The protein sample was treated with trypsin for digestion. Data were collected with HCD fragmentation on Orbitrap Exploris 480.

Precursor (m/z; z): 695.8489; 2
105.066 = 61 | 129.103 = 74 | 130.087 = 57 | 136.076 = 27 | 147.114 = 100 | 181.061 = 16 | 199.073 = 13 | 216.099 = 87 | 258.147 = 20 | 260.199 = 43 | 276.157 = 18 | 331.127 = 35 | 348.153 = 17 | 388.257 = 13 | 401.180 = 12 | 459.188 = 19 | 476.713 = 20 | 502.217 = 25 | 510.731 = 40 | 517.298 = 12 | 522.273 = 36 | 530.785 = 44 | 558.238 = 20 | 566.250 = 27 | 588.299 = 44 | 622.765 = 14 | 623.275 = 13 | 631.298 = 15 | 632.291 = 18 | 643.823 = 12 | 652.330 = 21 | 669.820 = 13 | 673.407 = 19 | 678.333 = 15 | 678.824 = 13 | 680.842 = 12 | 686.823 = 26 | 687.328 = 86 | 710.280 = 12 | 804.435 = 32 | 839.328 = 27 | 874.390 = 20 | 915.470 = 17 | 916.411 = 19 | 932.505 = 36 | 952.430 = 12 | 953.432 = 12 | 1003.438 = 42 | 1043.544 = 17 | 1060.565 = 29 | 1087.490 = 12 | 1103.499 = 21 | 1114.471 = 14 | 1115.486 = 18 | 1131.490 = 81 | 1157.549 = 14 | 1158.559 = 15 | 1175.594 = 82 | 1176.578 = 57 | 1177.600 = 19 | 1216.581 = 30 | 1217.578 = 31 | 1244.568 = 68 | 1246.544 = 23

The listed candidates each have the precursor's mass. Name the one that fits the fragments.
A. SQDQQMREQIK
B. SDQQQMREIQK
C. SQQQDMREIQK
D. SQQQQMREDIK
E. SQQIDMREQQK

Pick A, SQDQQMREQIK.

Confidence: 99%
Peak annotations: y1 147.114 | y2 260.199 | y3 388.257 | y4 517.298 | y5 673.407 | y7 932.505 | y8 1060.565 | y8++ 530.785 | y9 1175.594 | y9++ 588.299 | y10++ 652.330 | b2 216.099 | b3 331.127 | b4 459.188 | b7 874.390 | b8 1003.438 | b8++ 502.217 | b9 1131.490 | b9++ 566.250 | b10 1244.568 | y1-H2O 129.103 | y1-NH3 130.087 | y7-NH3 915.470 | y8-NH3 1043.544 | y8-NH3++ 522.273 | y9-NH3 1158.559 | b2-NH3 199.073 | b9-NH3 1114.471 | a9 1103.499 | a10 1216.581 | precursor-NH3++ 687.328 | a10 isotope 1217.578